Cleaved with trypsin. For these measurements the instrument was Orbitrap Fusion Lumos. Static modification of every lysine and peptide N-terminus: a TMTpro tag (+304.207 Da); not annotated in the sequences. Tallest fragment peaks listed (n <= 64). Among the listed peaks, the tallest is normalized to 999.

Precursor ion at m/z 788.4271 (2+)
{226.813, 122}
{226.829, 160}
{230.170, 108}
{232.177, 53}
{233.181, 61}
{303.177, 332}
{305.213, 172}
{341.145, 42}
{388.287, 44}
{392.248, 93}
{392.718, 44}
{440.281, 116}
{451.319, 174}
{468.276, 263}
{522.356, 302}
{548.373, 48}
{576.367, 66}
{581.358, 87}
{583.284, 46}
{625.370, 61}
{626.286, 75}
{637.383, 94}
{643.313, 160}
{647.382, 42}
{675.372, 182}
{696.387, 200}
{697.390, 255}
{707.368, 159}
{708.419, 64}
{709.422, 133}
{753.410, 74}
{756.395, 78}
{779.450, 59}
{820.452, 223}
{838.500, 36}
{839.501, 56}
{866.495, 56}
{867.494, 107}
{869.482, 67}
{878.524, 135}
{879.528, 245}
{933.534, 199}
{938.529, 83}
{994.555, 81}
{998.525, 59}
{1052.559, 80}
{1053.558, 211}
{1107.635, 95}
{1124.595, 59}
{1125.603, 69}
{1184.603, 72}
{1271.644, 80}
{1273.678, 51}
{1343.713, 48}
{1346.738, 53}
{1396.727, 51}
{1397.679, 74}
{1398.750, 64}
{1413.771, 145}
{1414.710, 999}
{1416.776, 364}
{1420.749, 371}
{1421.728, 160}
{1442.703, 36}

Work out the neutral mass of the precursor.
M = (m/z − 1.00728) × 2 = 1574.840 Da.

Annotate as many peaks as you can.
303.177 y3 | 820.452 b4 | 933.534 b5 | 305.213 intact tag | 643.313 y6 | 707.368 b3 | 392.248 b1 | 756.395 y7 | 626.286 y6-NH3 | 1184.603 y10 | 869.482 y8 | 998.525 y9 | 1273.678 b8

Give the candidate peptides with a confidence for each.
SWEILPQDAGR
Chance of being right: 0.99
Alternatives: none
Likely co-fragmented peptide: YLDGLADAK (2+, m/z 787.46): 451.319 y1 | 522.356 y2 | 581.358 b2 | 637.383 y3 | 696.387 b3 | 708.419 y4 | 753.410 b4 | 866.495 b5 | 878.524 y6 | 1052.559 b7